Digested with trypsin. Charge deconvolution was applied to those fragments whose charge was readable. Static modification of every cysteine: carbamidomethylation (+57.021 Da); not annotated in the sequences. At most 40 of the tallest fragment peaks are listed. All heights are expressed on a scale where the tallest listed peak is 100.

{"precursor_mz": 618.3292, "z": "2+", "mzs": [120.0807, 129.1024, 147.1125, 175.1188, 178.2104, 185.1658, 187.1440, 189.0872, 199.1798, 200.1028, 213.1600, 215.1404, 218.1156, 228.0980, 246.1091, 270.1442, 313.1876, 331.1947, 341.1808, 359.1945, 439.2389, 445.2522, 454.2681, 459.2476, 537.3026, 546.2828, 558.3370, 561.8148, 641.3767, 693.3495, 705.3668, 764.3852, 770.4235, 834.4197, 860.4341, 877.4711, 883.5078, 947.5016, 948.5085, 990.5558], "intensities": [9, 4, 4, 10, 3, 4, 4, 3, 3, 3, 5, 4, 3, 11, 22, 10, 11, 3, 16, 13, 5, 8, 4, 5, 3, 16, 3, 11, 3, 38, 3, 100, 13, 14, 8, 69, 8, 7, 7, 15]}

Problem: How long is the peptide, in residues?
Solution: Peptide length = 11 residues.

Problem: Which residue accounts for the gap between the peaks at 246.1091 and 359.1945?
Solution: Difference 113.0854, in line with leucine or isoleucine (L/I) (residue mass 113.0841).

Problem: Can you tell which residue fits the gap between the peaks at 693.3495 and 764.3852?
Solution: The spacing comes out at 71.0357. That corresponds to alanine (A), residue mass 71.0371.

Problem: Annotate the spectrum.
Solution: 175.1188 y1 +R, 459.2476 y3 +HF, 546.2828 y4 +S, 693.3495 y5 +F, 764.3852 y6 +A, 877.4711 y7 +L, 439.2389 y7^2, 990.5558 y8 +L, 246.1091 b3 +SGT, 359.1945 b4 +L, 537.3026 y9-18^2, 228.0980 b3-18, 341.1808 b4-18, 454.2681 b5-18, 218.1156 a3, 187.1440 internal TL-28, 215.1404 internal TL, 120.0807 F immonium

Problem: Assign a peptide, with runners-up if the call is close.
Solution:
  SGTLLAFSHFR, firm

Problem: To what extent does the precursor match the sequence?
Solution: From the calculated m/z, 618.3302, an error of -1.6 ppm follows.